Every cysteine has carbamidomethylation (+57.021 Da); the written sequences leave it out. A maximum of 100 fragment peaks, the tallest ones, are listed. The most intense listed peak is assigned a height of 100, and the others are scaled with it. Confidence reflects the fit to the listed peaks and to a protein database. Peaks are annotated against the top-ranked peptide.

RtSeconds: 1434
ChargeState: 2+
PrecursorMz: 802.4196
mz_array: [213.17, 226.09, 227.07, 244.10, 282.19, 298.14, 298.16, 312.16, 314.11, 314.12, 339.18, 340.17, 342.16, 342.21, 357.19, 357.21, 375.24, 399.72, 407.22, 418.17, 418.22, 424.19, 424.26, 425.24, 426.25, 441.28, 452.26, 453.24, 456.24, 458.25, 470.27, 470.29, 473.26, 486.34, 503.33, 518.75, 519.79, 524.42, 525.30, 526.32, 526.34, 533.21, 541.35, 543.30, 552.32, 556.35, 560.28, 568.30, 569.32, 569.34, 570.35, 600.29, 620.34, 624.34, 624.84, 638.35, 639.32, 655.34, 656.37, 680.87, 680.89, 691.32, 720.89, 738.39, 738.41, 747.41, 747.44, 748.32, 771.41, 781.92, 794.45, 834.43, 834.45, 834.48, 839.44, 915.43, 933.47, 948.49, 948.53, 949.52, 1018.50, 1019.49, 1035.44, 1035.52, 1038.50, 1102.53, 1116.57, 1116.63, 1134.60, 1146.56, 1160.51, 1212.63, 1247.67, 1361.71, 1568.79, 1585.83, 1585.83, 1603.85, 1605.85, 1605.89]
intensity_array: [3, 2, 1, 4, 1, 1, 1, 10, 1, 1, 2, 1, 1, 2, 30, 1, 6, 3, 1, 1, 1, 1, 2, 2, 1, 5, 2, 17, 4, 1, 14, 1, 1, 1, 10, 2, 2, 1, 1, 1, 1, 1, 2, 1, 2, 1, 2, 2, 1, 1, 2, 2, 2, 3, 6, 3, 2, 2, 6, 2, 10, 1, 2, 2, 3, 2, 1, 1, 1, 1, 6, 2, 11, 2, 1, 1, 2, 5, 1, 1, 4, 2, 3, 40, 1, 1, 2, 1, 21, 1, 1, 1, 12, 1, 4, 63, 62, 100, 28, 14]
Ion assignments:
375.24 → y3
503.33 → y4
747.41 → y6
834.43 → y7
948.49 → y8
1035.52 → y9
1134.60 → y10
1247.67 → y11
624.34 → y11^2+
680.87 → y12^2+
738.39 → y13^2+
244.10 → b2
357.19 → b3
470.27 → b4
569.32 → b5
656.37 → b6
1018.50 → y9-17
1116.57 → y10-18
226.09 → b2-18
227.07 → b2-17
452.26 → b4-18
453.24 → b4-17
638.35 → b6-18
839.44 → b8-18
1603.85 → precursor
Candidates, best first: {"QDIIVSNSEDKSIR": "99%"}
Molecular formula: C66H114N20O26
Calculated mass: 1602.8213 Da
Mass error: +2.1 ppm
Bond coverage: 10 of 13
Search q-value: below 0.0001
Precursor neutral mass: 1602.825 Da
Residues the ladder does not order: E9-D10, S12-R14

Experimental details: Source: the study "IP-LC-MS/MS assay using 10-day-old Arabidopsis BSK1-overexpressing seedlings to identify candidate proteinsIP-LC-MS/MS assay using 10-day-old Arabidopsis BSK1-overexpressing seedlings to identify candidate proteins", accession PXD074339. Sample species: Arabidopsis thaliana. Sample details: material: seedlings; time: 10 days; extract: anti-GFP immunoprecipitation. Proteolysis: trypsin. Precursors were fragmented using CID; instrument: timsTOF Pro.